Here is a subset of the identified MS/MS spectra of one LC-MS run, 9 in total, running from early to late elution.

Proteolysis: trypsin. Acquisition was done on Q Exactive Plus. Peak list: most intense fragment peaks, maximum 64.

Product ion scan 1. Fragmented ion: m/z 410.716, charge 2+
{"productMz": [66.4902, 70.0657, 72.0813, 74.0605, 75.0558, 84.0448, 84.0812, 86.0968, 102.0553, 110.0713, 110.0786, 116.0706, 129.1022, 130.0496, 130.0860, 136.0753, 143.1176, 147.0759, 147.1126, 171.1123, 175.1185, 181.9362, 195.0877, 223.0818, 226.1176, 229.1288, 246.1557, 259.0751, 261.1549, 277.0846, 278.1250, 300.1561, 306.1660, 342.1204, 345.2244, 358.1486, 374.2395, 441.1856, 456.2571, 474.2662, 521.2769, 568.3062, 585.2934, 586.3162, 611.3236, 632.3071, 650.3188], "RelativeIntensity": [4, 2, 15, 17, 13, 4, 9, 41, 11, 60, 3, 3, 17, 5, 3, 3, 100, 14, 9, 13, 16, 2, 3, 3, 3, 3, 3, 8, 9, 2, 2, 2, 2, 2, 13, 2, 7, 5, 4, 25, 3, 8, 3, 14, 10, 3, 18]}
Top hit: GIEM(ox)LNK
Confidence: high, 99%
Modified residues: oxidation on M4; Chemical formula: C34H61N9O12S
Ion assignments:
* 143.1176 = a2
* 86.0968 = immonium L/I
* 650.3188 = y5
* 129.1022 = y1-H2O
* 586.3162 = y5-CH4SO
* 171.1123 = b2
* 102.0553 = immonium E
* 147.1126 = y1
* 84.0812 = immonium K-NH3
* 261.1549 = y2
* 374.2395 = y3
* 84.0448 = immonium E-H2O
* 130.0860 = y1-NH3
* 632.3071 = y5-H2O
* 521.2769 = y4
* 300.1561 = b3

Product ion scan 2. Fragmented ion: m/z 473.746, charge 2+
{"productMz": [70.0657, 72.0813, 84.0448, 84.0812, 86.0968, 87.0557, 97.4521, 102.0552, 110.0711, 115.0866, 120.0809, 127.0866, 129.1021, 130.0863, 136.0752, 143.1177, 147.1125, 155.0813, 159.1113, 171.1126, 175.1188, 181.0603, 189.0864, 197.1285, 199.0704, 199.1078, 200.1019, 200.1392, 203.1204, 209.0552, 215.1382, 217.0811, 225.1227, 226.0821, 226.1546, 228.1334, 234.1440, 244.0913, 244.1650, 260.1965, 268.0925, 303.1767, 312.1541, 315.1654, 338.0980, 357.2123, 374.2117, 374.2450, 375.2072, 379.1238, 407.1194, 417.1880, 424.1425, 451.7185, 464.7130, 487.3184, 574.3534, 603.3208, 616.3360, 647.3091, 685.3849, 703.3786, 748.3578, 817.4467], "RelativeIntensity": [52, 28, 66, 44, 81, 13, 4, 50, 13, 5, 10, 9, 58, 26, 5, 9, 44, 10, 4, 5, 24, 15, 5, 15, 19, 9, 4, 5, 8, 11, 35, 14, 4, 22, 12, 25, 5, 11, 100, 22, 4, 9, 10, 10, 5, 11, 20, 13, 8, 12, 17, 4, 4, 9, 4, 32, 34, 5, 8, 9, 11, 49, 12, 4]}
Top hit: ENESLNIK
Confidence: high, 99%
Modified residues: none; Chemical formula: C39H67N11O16; From protein: Osmiophilic body protein G377 (PBANKA_1463000, A0A509B231)
Ion assignments:
* 244.1650 = y4++
* 86.0968 = immonium L/I
* 84.0448 = immonium E-H2O
* 129.1021 = y1-H2O
* 102.0552 = a1
* 84.0812 = immonium K-NH3
* 147.1125 = y1
* 574.3534 = y5
* 487.3184 = y4
* 130.0863 = y1-NH3
* 226.0821 = b2-H2O
* 260.1965 = y2
* 87.0557 = immonium N
* 374.2450 = y3
* 244.0913 = b2
* 685.3849 = y6-H2O
* 357.2123 = y3-NH3
* 315.1654 = SLN internal
* 817.4467 = y7

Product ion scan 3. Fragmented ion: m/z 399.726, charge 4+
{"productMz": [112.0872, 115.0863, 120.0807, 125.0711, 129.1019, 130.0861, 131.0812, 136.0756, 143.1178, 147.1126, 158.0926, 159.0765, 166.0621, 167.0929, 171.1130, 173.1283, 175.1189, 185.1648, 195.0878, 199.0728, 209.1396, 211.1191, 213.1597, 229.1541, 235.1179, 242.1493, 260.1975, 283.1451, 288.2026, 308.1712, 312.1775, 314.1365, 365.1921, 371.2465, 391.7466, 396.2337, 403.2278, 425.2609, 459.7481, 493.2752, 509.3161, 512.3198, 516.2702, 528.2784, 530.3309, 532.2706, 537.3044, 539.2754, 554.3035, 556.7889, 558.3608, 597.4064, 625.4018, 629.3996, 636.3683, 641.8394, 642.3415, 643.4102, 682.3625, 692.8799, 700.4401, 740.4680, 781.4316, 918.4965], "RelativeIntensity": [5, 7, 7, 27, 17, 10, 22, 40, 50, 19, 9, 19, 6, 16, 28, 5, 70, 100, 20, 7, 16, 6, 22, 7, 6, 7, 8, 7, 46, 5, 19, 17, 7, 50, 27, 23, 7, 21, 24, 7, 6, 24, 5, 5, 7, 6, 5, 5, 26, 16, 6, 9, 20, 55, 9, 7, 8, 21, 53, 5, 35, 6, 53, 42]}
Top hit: LVTGIGHHVQELHR
Confidence: high, 99%
Modified residues: none; Chemical formula: C70H114N24O19
Ion assignments:
* 185.1648 = a2
* 175.1189 = y1
* 781.4316 = y6
* 682.3625 = y5
* 918.4965 = y7
* 554.3035 = y4
* 459.7481 = y7++
* 213.1597 = b2
* 425.2609 = y3
* 312.1775 = y2
* 556.7889 = y9++
* 158.0926 = y1-NH3
* 642.3415 = y11++ isotope
* 365.1921 = HVQ internal
* 641.8394 = y11++
* 308.1712 = IGH internal
* 528.2784 = y8++
* 112.0872 = immonium R-NH3

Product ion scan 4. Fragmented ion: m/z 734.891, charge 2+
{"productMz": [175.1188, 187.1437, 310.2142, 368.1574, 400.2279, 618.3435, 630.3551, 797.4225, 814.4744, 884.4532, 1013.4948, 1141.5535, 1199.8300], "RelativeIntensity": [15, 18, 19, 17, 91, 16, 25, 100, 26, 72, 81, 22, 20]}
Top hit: ITLQESPNSVPAGR
Confidence: fairly high, 90%
Modified residues: none; Chemical formula: C62H105N19O22; From protein: DNA replication licensing factor MCM2 (PBANKA_1024900, A0A509AJY2)
Ion assignments:
* 797.4225 = y8
* 400.2279 = y4
* 1013.4948 = y10
* 884.4532 = y9
* 1141.5535 = y11
* 310.2142 = b3-H2O
* 187.1437 = a2
* 175.1188 = y1

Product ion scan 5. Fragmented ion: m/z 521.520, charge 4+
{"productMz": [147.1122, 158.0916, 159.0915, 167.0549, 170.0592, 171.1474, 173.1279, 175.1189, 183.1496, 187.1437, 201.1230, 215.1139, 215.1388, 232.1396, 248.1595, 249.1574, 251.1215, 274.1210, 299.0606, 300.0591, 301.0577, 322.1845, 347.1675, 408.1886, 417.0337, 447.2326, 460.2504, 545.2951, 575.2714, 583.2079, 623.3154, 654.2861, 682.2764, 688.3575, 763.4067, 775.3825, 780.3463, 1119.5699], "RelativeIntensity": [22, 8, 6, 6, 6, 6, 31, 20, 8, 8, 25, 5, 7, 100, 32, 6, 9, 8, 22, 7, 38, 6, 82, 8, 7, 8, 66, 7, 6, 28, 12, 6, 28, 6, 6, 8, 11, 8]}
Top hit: SLKDTTEKELLDSYIDGR
Confidence: fairly high, 90%
Modified residues: none; Chemical formula: C89H147N23O34
Ion assignments:
* 232.1396 = y2
* 347.1675 = y3
* 460.2504 = y4
* 173.1279 = a2
* 201.1230 = b2
* 175.1189 = y1
* 623.3154 = y5
* 775.3825 = b7
* 158.0916 = y1-NH3
* 545.2951 = b5
* 215.1139 = y2-NH3

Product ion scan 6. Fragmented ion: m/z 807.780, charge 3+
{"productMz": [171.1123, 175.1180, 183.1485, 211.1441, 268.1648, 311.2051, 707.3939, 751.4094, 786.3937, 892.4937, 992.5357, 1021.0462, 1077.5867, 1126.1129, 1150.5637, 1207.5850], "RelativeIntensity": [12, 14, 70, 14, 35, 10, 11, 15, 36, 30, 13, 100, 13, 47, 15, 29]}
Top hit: VAPLGAELQESARQKLQELQGR
Confidence: fairly high, 90%
Modified residues: none; Chemical formula: C103H177N33O34
Ion assignments:
* 1021.0462 = y18++
* 183.1485 = PL-CO internal
* 1126.1129 = y20++
* 268.1648 = b3
* 892.4937 = y15++
* 211.1441 = PL internal
* 175.1180 = y1
* 1077.5867 = y19++
* 992.5357 = y17++
* 171.1123 = b2
* 707.3939 = y12++

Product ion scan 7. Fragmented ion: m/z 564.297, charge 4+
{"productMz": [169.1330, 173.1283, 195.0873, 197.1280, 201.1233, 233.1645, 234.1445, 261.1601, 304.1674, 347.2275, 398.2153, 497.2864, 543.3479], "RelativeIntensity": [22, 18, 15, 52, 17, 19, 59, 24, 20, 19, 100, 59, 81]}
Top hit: FLHVPDTFEGHFQGVPVISK
Confidence: fairly high, 90%
Modified residues: none; Chemical formula: C107H156N26O28
Ion assignments:
* 398.2153 = b3
* 543.3479 = y5
* 497.2864 = b4
* 234.1445 = y2
* 197.1280 = VP internal
* 261.1601 = b2
* 169.1330 = VP-CO internal
* 233.1645 = a2
* 347.2275 = y3
* 173.1283 = IS-CO internal
* 201.1233 = IS internal
* 195.0873 = GH internal

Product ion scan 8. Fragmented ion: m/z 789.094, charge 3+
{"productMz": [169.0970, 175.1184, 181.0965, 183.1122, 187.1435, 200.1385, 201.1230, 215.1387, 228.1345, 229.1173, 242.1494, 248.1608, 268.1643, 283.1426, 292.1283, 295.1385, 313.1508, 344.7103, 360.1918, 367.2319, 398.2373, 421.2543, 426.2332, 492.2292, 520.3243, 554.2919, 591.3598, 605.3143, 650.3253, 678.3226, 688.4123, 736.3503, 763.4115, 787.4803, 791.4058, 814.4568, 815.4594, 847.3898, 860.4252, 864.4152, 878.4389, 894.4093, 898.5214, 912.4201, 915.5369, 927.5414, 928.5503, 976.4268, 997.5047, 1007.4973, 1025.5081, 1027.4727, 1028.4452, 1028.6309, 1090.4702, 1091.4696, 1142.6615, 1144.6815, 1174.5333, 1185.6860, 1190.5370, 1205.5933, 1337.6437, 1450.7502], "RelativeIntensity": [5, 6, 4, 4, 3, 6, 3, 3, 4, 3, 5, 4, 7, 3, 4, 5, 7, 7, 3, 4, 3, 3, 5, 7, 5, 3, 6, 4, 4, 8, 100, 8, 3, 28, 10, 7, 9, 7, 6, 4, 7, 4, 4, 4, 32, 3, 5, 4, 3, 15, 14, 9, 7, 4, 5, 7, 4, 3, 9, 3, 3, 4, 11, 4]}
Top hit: ITYYHLSFPTNIQVPAVVFR
Confidence: high, 99%
Modified residues: none; Chemical formula: C114H169N27O28
Ion assignments:
* 688.4123 = y6
* 915.5369 = y8
* 787.4803 = y7
* 1007.4973 = b8-H2O
* 1025.5081 = b8
* 1337.6437 = b11
* 791.4058 = b6
* 678.3226 = b5
* 878.4389 = b7
* 313.1508 = PTN internal
* 344.7103 = y6++
* 268.1643 = VPA internal
* 591.3598 = y5
* 200.1385 = NI-CO internal
* 860.4252 = b7-H2O
* 175.1184 = y1
* 520.3243 = y4
* 169.0970 = PA internal
* 242.1494 = IQ internal
* 295.1385 = PTN-H2O internal
* 426.2332 = PTNI internal
* 650.3253 = a5
* 228.1345 = NI internal
* 367.2319 = VPAV internal
* 1142.6615 = y10
* 1205.5933 = b10-H2O
* 183.1122 = LS-H2O internal
* 1028.6309 = y9
* 421.2543 = y3
* 187.1435 = a2
* 215.1387 = b2
* 554.2919 = PTNIQ internal
* 360.1918 = b3-H2O
* 997.5047 = a8
* 763.4115 = a6
* 201.1230 = LS internal
Likely interfering peptide: VKDM(ox)EDLENVFYQMIDETK/3 at m/z 788.36, with y2 248.1608, y4 492.2292, y5 605.3143, y6 736.3503, b7 847.3898, y7 864.4152, b8 976.4268, y8 1027.4727, b9 1090.4702

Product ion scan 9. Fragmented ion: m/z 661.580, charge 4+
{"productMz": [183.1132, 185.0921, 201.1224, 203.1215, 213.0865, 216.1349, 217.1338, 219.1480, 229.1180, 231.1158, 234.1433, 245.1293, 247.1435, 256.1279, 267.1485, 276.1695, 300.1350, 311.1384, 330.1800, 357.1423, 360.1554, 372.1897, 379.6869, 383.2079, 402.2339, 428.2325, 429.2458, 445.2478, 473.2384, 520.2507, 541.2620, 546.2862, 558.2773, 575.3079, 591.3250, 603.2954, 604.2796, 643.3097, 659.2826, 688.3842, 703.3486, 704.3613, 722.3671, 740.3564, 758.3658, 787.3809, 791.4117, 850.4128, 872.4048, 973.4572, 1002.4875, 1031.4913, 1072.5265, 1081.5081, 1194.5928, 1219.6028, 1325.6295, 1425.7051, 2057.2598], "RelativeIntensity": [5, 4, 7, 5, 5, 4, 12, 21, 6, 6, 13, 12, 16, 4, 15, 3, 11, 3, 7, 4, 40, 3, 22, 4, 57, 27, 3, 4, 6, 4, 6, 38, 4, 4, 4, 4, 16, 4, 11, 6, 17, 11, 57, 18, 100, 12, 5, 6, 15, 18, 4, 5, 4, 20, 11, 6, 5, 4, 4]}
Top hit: FFKPAMPFDLMVFVTNPDGSPASK
Confidence: high, 99%
Modified residues: none; Chemical formula: C124H183N27O33S2
Ion assignments:
* 758.3658 = y8
* 722.3671 = b6
* 402.2339 = y4
* 360.1554 = PFD internal
* 546.2862 = y6
* 428.2325 = KPAM internal
* 379.6869 = y8++
* 219.1480 = VF-CO internal
* 1081.5081 = b9
* 740.3564 = y8-H2O
* 973.4572 = y10
* 703.3486 = PFDLMV internal
* 247.1435 = VF internal
* 604.2796 = PFDLM internal
* 267.1485 = a2
* 872.4048 = y9
* 234.1433 = y2
* 245.1293 = PF internal
* 217.1338 = PF-CO internal
* 659.2826 = PAMPFD internal
* 1194.5928 = b10
* 300.1350 = PAM internal
* 704.3613 = b6-H2O
* 201.1224 = VT internal
* 473.2384 = PFDL internal
* 1219.6028 = y12
* 541.2620 = b9++
* 229.1180 = DL internal
* 231.1158 = MV internal
* 203.1215 = b3-H2O++
* 213.0865 = PD internal
* 1325.6295 = b11
* 183.1132 = VT-H2O internal
* 643.3097 = y7-H2O
* 591.3250 = b5
* 1072.5265 = y11
* 256.1279 = SPA internal
* 216.1349 = y2-H2O
* 357.1423 = PDGS internal
* 185.0921 = SP internal
* 276.1695 = FK internal